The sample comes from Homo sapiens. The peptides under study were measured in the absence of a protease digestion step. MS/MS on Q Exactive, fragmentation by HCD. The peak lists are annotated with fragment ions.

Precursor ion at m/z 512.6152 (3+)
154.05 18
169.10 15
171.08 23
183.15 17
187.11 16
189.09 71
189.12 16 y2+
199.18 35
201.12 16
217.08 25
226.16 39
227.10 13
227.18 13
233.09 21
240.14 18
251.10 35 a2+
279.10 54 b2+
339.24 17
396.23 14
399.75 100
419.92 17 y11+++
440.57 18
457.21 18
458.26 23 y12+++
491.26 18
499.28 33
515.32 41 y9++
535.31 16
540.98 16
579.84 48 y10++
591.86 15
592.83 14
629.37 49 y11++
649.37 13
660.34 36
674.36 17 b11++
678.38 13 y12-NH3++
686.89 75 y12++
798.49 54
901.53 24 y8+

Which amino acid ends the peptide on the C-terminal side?
G (glycine).

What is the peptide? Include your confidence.
YDVEKNNSRIKLG
How sure: confident